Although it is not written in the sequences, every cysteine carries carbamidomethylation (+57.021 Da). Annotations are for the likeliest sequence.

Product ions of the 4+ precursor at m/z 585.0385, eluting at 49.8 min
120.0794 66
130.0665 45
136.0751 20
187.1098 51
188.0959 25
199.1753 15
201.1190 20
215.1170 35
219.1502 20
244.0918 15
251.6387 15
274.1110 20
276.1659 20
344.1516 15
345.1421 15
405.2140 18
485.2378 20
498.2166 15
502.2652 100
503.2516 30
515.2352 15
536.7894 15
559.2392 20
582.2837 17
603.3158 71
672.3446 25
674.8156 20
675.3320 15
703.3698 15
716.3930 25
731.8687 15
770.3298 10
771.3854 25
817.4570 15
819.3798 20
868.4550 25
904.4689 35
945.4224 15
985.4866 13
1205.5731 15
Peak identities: [(276.1659, "y_2"), (405.2140, "y_3"), (502.2652, "y_4"), (251.6387, "y_4^2"), (603.3158, "y_5"), (716.3930, "y_6"), (817.4570, "y_7"), (904.4689, "y_8"), (1205.5731, "y_10"), (559.2392, "b_5"), (985.4866, "b_9"), (485.2378, "y_4-NH3"), (770.3298, "b_7-NH3"), (187.1098, "a_2"), (345.1421, "int. TNE"), (120.0794, "immonium F")]
Candidates, best first:
1. DVTNEVEVVFDWSTLTPETR | 99%
Calculated mass: 2336.1172 Da
Share of listed intensity explained: 51%
Backbone bonds with an ion: 10 of 19
From protein: Vitellogenin-1 (A0A1Z5LIL2)
Residues the ladder does not order: D1-E5, V6-V9, D11-W12, T19-R20

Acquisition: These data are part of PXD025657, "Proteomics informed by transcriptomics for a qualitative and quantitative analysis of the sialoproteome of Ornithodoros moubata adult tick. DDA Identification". Sample from Ornithodoros moubata. Conditions of this sample: material: saliva; time: adult. Cleaved with trypsin. The peptides were measured on TripleTOF 6600.